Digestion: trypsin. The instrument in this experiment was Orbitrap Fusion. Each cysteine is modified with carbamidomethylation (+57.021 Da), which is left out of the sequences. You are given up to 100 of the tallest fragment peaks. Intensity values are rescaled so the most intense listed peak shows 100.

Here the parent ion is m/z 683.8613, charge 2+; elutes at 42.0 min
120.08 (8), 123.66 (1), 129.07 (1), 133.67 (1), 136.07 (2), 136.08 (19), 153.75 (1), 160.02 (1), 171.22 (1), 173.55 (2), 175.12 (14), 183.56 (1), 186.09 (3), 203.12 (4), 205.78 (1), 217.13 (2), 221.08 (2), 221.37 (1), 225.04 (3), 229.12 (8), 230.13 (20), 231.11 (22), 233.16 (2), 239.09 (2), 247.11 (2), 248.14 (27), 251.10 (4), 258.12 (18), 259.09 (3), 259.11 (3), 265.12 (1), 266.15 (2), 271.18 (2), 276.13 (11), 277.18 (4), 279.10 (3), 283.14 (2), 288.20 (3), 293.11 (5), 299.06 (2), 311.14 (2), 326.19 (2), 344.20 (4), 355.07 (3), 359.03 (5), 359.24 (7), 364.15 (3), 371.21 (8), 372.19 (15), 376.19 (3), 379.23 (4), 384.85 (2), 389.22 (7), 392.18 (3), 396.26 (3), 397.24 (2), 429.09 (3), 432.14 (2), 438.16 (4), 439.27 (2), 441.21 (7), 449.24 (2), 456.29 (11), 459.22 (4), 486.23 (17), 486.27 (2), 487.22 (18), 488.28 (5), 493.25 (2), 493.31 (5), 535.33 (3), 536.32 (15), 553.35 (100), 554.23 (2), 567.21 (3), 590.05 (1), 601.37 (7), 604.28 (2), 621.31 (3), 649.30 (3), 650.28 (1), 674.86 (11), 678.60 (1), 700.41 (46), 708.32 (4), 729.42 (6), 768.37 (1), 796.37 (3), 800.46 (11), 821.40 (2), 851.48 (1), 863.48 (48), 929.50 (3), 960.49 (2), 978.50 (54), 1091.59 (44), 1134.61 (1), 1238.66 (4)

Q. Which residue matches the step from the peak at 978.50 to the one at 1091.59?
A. Subtraction gives 113.09, which matches the residue mass of leucine or isoleucine (L/I) (113.08).

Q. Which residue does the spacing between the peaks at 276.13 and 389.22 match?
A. The spacing of 113.09 matches leucine or isoleucine (L/I), whose residue mass is 113.08.

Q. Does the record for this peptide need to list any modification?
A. No modifications to list.

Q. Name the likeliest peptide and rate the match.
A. QFLDYFPPAIR [99%]

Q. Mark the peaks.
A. 175.12 y(1), 288.20 y(2), 359.24 y(3), 456.29 y(4), 553.35 y(5), 277.18 y(5)^2, 700.41 y(6), 863.48 y(7), 978.50 y(8), 1091.59 y(9), 1238.66 y(10), 276.13 b(2), 389.22 b(3), 271.18 y(2)-NH3, 439.27 y(4)-NH3, 536.32 y(5)-NH3, 960.49 y(8)-H2O, 258.12 b(2)-H2O, 259.11 b(2)-NH3, 371.21 b(3)-H2O, 372.19 b(3)-NH3, 486.23 b(4)-H2O, 487.22 b(4)-NH3, 649.30 b(5)-H2O, 650.28 b(5)-NH3, 796.37 b(6)-H2O, 248.14 a(2), 674.86 precursor-H2O^2, 229.12 int LD, 251.10 int DY-CO, 266.15 int PPA, 279.10 int DY, 283.14 int YF-CO, 311.14 int YF, 376.19 int FLD, 379.23 int PPAI, 392.18 int LDY, 120.08 imm F, 136.08 imm Y

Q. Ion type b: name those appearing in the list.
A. b2 and b3.

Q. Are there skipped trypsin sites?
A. Count: 0.